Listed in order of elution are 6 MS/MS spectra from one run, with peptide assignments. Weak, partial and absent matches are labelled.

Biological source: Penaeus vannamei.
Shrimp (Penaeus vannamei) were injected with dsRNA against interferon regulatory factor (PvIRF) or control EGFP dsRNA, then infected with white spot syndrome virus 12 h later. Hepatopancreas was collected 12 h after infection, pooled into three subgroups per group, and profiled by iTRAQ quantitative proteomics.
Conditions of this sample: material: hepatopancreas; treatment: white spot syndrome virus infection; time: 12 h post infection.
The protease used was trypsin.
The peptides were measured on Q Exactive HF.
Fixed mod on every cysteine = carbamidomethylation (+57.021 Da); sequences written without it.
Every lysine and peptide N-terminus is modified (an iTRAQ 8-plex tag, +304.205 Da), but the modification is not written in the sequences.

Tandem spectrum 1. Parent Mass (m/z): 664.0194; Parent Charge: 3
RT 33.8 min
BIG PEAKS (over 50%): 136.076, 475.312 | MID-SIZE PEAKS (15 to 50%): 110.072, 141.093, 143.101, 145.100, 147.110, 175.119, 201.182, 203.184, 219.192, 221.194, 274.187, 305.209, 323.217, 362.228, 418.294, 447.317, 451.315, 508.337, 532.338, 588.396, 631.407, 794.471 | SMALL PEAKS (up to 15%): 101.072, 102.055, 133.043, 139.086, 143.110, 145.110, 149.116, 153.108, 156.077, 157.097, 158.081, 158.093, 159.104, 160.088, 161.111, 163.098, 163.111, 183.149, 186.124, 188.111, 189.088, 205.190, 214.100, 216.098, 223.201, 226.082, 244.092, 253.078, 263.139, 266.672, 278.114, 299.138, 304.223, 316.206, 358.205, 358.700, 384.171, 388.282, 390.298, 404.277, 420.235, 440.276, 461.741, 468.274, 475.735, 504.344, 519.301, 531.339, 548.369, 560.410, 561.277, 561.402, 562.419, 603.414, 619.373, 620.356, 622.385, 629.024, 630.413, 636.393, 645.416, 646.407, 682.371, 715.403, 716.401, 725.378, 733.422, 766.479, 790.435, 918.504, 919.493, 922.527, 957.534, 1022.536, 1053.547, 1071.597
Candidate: INVYYNEGN[Ammonia-loss]QGK
Assignment confidence: 60%
Not ruled out: INVYYNEGNQ[Ammonia-loss]GK - 5%; INVYYN[Ammonia-loss]EGNQGK - 5%
Marked peaks for the leading candidate: 451.32: y1 | 508.34: y2 | 636.39: y3 | 733.42: y4 | 790.44: y5 | 919.49: y6 | 418.29: b1 | 532.34: b2 | 631.41: b3 | 794.47: b4 | 957.53: b5 | 1071.60: b6 | 619.37: y3-NH3 | 715.40: y4-H2O | 716.40: y4-NH3 | 358.70: y4-NH3++ | 1053.55: b6-H2O | 390.30: a1 | 504.34: a2 | 603.41: a3 | 766.48: a4 | 101.07: Imm-Q | 102.06: Imm-E | 136.08: Imm-Y

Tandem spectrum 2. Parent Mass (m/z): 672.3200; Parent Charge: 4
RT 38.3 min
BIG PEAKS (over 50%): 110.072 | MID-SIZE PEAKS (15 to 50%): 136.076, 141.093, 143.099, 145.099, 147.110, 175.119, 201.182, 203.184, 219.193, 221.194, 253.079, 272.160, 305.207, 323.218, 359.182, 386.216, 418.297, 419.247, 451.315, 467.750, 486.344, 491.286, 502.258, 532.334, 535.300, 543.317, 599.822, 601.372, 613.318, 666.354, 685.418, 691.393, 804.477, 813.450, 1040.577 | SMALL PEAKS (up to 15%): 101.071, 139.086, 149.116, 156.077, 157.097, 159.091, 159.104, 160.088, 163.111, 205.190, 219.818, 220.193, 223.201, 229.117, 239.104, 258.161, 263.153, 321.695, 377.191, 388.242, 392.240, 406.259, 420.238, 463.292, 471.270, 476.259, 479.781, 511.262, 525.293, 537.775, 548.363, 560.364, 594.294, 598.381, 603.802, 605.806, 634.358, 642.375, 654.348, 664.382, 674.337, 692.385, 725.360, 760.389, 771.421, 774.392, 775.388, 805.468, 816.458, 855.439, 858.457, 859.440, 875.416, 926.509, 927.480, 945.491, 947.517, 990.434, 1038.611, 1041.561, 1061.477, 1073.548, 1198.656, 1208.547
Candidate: THVEYSANQGSFADDFHVW[Oxidation]R
Assignment confidence: 90%
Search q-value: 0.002
Marked peaks: 175.12: y1 | 377.19: y2 | 476.26: y3 | 613.32: y4 | 760.39: y5 | 875.42: y6 | 990.43: y7 | 1061.48: y8 | 1208.55: y9 | 406.26: b1 | 543.32: b2 | 272.16: b2++ | 321.70: b3++ | 771.42: b4 | 386.22: b4++ | 467.75: b5++ | 511.26: b6++ | 603.80: b8++ | 359.18: y2-H2O | 263.15: b2-H2O++ | 502.26: b6-H2O++ | 537.78: b7-H2O++ | 101.07: Imm-Q | 110.07: Imm-H | 136.08: Imm-Y | 159.09: Imm-W

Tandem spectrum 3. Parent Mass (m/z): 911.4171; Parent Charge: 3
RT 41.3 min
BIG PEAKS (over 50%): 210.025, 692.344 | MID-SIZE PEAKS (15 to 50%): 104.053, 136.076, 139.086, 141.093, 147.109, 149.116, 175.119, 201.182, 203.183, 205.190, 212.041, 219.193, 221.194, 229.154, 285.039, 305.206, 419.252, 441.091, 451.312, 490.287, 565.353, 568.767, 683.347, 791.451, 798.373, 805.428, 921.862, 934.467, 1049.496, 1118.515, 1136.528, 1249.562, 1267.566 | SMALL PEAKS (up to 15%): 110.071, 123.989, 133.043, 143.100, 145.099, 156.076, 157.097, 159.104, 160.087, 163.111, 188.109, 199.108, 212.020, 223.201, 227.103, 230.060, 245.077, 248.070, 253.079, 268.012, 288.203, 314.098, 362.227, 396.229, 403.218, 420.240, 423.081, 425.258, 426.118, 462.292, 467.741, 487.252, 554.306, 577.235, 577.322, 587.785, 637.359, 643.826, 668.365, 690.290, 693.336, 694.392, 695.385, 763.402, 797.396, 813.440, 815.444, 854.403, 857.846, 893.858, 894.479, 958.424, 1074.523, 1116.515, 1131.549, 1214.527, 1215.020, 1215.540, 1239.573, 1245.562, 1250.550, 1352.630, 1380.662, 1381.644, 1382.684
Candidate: NAFGCFDENNQGYIN[Deamidated]EEHLR
Assignment confidence: 98%
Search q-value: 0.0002 | Source protein: Putative myosin regulatory light chain 2 smooth muscle (C7M84_016912, A0A423SLL0)
Marked peaks: 175.12: y1 | 288.20: y2 | 425.26: y3 | 554.31: y4 | 683.35: y5 | 798.37: y6 | 1074.52: y8 | 1131.55: y9 | 419.25: b1 | 490.29: b2 | 637.36: b3 | 694.39: b4 | 854.40: b5 | 1116.52: b7 | 1245.56: b8 | 1214.53: b18-NH3++ | 462.29: a2 | 110.07: Imm-H | 133.04: Imm-C(cam) | 136.08: Imm-Y | 1215.02: b18-NH3++ isotope

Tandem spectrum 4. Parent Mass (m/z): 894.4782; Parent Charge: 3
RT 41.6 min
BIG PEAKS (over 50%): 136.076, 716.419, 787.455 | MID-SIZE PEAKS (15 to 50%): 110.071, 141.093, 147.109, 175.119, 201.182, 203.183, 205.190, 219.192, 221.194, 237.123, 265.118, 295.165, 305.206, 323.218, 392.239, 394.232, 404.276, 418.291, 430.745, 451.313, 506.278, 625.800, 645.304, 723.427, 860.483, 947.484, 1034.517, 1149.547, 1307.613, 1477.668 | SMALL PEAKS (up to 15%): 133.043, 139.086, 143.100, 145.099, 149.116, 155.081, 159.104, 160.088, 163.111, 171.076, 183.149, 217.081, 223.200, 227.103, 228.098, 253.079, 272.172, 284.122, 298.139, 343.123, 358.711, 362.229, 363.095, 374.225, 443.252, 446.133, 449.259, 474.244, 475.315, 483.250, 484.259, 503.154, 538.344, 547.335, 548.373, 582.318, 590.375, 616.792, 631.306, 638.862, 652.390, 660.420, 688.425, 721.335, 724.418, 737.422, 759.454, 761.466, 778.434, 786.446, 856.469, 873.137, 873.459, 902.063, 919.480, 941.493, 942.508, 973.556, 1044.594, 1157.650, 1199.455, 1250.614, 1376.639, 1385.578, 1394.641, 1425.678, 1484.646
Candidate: IEITTM[Oxidation]EDDGVLAIHANSK
Assignment confidence: 90%
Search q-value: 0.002
Marked peaks: 451.31: y1 | 538.34: y2 | 652.39: y3 | 723.43: y4 | 860.48: y5 | 430.75: y5++ | 973.56: y6 | 1044.59: y7 | 418.29: b1 | 547.34: b2 | 660.42: b3 | 761.47: b4 | 1425.68: b10 | 873.14: precursor-CH4SO+++ | 110.07: Imm-H

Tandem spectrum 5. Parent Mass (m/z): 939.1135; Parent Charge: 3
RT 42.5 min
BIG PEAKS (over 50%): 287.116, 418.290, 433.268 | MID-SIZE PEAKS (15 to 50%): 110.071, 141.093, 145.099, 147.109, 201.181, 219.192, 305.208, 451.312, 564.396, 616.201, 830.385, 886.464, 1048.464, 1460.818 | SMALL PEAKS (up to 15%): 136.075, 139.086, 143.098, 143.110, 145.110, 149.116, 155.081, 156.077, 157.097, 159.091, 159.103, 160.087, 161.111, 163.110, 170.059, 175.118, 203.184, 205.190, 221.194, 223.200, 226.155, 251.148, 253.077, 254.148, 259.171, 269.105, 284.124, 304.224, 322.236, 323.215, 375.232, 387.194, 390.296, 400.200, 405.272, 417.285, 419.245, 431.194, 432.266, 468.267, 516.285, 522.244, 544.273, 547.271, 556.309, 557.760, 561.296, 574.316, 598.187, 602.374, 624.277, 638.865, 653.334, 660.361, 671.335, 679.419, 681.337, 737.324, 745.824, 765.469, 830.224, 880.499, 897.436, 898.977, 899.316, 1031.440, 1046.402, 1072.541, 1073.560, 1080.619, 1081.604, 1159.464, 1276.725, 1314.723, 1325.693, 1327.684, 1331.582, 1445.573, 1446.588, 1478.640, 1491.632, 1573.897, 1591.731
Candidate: NHN[Deamidated]TMGTADQDPGVWPEVGEISR
Assignment confidence: 85%
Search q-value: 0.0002 | Source protein: Alpha glucosidase (C7M84_017722, A0A423SJF6)
Marked peaks: 175.12: y1 | 375.23: y3 | 561.30: y5 | 660.36: y6 | 886.46: y8 | 1072.54: y9 | 1325.69: y12 | 556.31: b2 | 671.34: b3 | 624.28: b9++ | 745.82: b11++ | 544.27: y5-NH3 | 653.33: b3-H2O | 522.24: b7-H2O++ | 557.76: b8-H2O++ | 737.32: b11-NH3++ | 110.07: Imm-H | 159.09: Imm-W

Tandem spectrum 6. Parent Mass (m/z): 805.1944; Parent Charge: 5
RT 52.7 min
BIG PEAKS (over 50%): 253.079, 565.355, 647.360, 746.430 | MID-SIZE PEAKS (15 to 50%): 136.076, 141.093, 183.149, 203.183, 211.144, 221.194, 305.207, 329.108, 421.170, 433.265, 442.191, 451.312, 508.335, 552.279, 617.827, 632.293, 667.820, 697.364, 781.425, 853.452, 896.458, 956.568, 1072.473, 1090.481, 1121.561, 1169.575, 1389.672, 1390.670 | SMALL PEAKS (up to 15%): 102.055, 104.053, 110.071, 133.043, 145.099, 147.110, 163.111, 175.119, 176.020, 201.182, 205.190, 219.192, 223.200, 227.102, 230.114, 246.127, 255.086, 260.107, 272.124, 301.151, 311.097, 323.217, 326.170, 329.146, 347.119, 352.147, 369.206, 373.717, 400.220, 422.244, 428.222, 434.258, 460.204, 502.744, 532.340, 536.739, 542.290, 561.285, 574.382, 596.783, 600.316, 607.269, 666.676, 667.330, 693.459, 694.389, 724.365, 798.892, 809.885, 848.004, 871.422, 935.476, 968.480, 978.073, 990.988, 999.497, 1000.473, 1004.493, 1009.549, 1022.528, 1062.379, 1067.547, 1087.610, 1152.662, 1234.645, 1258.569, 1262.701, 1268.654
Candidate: QVDVPIM[Oxidation]TNDDCDAVYGIVGN[Deamidated]GVVCIDSEGGK
Assignment confidence: 50%
Not ruled out: QVDVPIM[Oxidation]TNDDCDAVYGIVGNGVVCIDSEGGK at M+1 - 35%; QVDVPIM[Oxidation]TN[Deamidated]DDCDAVYGIVGNGVVCIDSEGGK - 5%
Source protein: Chymotrypsin BII (P36178)
Marked peaks for the leading candidate: 451.31: y1 | 508.34: y2 | 565.36: y3 | 694.39: y4 | 781.43: y5 | 896.46: y6 | 1009.55: y7 | 1169.58: y8 | 1268.65: y9 | 798.89: y13++ | 433.27: b1 | 532.34: b2 | 647.36: b3 | 746.43: b4 | 956.57: b6 | 272.12: VGN[Deamidated] internal | 329.15: VGN[Deamidated]G internal | 102.06: Imm-E | 104.05: Imm-M | 133.04: Imm-C(cam) | 136.08: Imm-Y